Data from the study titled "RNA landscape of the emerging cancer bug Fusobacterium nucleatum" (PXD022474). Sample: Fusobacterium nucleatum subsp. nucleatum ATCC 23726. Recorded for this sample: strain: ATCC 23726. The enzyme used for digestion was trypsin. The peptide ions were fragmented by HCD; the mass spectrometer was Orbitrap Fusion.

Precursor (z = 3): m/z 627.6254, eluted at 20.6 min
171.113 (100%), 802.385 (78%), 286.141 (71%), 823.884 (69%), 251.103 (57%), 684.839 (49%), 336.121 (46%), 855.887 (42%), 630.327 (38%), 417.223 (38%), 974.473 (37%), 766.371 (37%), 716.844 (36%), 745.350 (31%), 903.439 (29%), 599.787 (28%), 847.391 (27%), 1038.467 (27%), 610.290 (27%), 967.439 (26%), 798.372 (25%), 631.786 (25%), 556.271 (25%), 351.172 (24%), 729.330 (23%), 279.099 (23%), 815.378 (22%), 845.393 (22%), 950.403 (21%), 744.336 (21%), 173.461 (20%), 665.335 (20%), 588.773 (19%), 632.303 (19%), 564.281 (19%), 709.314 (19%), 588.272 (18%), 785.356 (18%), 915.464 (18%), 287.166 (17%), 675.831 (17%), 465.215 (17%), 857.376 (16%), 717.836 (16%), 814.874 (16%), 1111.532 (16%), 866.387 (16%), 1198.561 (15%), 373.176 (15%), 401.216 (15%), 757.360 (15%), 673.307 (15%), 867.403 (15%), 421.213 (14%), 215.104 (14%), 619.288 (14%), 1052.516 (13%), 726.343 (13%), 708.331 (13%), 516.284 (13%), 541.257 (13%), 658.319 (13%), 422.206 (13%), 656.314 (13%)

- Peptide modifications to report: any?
  The answer is yes: oxidation on M16.

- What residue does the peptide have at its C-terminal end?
  Lysine [K].

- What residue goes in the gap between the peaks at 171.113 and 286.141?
  It works out to 115.028, which fits aspartate (D) (residue mass 115.027).

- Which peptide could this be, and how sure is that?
  * AVDYGLSHATHTYNGM[Oxidation]K [firm]

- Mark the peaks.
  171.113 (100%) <b2>, 802.385 (78%) <y7-64>, 286.141 (71%) <b3>, 823.884 (69%) <y15-64^2>, 251.103 (57%) <?>, 684.839 (49%) <y13-64^2>, 336.121 (46%) <DYG internal>, 855.887 (42%) <y15^2>, 630.327 (38%) <?>, 417.223 (38%) <?>, 974.473 (37%) <y9-64>, 766.371 (37%) <y14-64^2>, 716.844 (36%) <y13^2>, 745.350 (31%) <?>, 903.439 (29%) <y8-64>, 599.787 (28%) <y11-64^2>, 847.391 (27%) <?>, 1038.467 (27%) <y9>, 610.290 (27%) <?>, 967.439 (26%) <y8>, 798.372 (25%) <y14^2>, 631.786 (25%) <y11^2>, 556.271 (25%) <y10-64^2>, 351.172 (24%) <y3>, 729.330 (23%) <y6>, 279.099 (23%) <?>, 815.378 (22%) <?>, 845.393 (22%) <?>, 950.403 (21%) <y8-17>, 744.336 (21%) <?>, 173.461 (20%) <?>, 665.335 (20%) <?>, 588.773 (19%) <y10^2+i>, 632.303 (19%) <?>, 564.281 (19%) <y5-64>, 709.314 (19%) <?>, 588.272 (18%) <y10^2>, 785.356 (18%) <b15-18^2>, 915.464 (18%) <?>, 287.166 (17%) <?>, 675.831 (17%) <?>, 465.215 (17%) <y4>, 857.376 (16%) <?>, 717.836 (16%) <?>, 814.874 (16%) <?>, 1111.532 (16%) <y10-64>, 866.387 (16%) <y7>, 1198.561 (15%) <y11-64>, 373.176 (15%) <?>, 401.216 (15%) <y4-64>, 757.360 (15%) <?>, 673.307 (15%) <?>, 867.403 (15%) <?>, 421.213 (14%) <YGLS internal>, 215.104 (14%) <?>, 619.288 (14%) <?>, 1052.516 (13%) <?>, 726.343 (13%) <?>, 708.331 (13%) <y13-17^2>, 516.284 (13%) <?>, 541.257 (13%) <?>, 658.319 (13%) <?>, 422.206 (13%) <b8^2>, 656.314 (13%) <?>

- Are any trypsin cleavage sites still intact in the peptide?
  None were missed.